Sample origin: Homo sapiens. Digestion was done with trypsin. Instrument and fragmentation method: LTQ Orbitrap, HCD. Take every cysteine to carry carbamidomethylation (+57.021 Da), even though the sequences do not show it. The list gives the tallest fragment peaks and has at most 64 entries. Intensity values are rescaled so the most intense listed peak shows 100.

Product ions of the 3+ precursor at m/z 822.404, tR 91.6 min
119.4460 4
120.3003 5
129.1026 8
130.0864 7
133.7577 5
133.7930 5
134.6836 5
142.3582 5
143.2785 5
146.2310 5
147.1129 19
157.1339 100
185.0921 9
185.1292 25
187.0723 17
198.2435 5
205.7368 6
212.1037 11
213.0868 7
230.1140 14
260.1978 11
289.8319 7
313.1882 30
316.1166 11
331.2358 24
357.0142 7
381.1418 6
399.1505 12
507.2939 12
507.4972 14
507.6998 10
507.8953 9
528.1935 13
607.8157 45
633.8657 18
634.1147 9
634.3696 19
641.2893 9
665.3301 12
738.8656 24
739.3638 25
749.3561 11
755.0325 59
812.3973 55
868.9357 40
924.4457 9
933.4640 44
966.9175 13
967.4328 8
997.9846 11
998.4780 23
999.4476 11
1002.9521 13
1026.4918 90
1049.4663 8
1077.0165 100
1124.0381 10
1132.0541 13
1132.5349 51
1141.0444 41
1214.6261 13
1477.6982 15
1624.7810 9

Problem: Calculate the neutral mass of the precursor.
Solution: It is 2464.190 Da, since (m/z − 1.00728) × 3 gives that value.

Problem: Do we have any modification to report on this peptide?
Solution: Nope.

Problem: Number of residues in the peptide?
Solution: It contains 21 residues.

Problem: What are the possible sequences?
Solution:
1. AIQTGEELFFDYRYSQADALK (confidence 99%)

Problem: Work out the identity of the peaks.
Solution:
| m/z | ion |
|---|---|
| 129.1026 | y1-18 |
| 130.0864 | y1-17 |
| 147.1129 | y1 |
| 157.1339 | a2 |
| 185.1292 | b2 |
| 187.0723 | int GE |
| 212.1037 | int QT-18 |
| 230.1140 | int QT |
| 260.1978 | y2 |
| 313.1882 | b3 |
| 316.1166 | int GEE |
| 331.2358 | y3 |
| 607.8157 | y10^2 |
| 665.3301 | y11^2 |
| 738.8656 | y12^2 |
| 739.3638 | y12^2 M+1 |
| 812.3973 | y13^2 |
| 868.9357 | y14^2 |
| 924.4457 | y15-18^2 |
| 933.4640 | y15^2 |
| 997.9846 | y16^2 |
| 998.4780 | y16^2 M+1 |
| 1026.4918 | y17^2 |
| 1077.0165 | y18^2 |
| 1132.0541 | y19-18^2 |
| 1132.5349 | y19-17^2 |
| 1141.0444 | y19^2 |
| 1214.6261 | y10 |

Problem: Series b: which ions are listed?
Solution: b2 and b3.

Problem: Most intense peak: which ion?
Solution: You are looking at y18^2 at m/z 1077.0165, which corresponds to the last 18 residues (TGEELFFDYRYSQADALK), charge 2+.